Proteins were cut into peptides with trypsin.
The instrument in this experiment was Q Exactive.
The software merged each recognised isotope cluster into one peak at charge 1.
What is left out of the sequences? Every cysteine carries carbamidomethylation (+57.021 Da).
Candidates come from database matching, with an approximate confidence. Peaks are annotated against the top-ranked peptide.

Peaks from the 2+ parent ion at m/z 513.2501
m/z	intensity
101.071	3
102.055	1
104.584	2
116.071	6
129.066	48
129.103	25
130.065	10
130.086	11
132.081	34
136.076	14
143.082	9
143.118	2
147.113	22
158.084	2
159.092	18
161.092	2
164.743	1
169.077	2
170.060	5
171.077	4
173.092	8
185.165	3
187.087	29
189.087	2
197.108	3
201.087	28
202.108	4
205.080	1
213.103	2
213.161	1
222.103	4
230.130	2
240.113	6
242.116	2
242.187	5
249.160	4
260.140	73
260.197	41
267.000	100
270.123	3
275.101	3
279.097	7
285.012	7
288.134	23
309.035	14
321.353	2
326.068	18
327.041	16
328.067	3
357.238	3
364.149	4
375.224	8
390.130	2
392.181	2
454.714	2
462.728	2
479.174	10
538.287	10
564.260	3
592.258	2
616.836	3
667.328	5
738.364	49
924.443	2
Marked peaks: a2 = 260.140, y6 = 738.364, y2 = 260.197, y1-H2O = 129.103, b2 = 288.134, y1 = 147.113, imm. W = 159.092, imm. Y = 136.076, y1-NH3 = 130.086, y4 = 538.287, internal-AEYD = 479.174, y3 = 375.224, y2-H2O = 242.187, y5 = 667.328, internal-AEY = 364.149, b2-H2O = 270.123, y7 = 924.443, internal-YDL = 392.181, y7++ = 462.728, imm. E = 102.055
Sequences that fit: {"TWAEYDLK": "99%"}
Mods: none
Monoisotopic mass: 1024.4866 Da
Precursor error: -0.9 ppm
Share of listed intensity explained: 44%
Bond coverage: 7 of 7
Order taken from the database: none